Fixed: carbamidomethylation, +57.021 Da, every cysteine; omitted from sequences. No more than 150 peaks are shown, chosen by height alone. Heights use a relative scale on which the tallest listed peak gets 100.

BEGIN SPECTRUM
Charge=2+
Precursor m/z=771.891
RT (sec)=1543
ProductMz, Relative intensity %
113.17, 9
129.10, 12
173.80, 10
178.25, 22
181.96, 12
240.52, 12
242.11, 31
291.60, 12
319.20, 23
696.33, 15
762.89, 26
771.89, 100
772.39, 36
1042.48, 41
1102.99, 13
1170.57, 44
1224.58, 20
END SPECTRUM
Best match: ATSIKDVDQHEATK
Estimated confidence: low, 60%
Observed mass: 1541.767 Da
Peak labels: y1-H2O = 129.10; b3-H2O = 242.11; y3 = 319.20; y6-NH3 = 696.33; precursor-H2O 2+ = 762.89; precursor 2+ = 771.89; precursor 2+ 13C = 772.39; y9 = 1042.48; y10 = 1170.57; b11 = 1224.58

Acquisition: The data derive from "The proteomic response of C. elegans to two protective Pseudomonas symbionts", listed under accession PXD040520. Organism(s): Caenorhabditis elegans. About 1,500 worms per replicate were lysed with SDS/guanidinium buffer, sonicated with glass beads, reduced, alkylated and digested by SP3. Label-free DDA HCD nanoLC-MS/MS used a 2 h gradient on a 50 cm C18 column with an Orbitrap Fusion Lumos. Conditions of this sample: material: whole body; genotype: wild type; treatment: Escherichia coli OP50 (control); time: 12 h post L4 (young adult); medium: peptone-free medium plates. The peptides come from proteins digested with trypsin. Instrument = Orbitrap Fusion Lumos; fragmentation = HCD.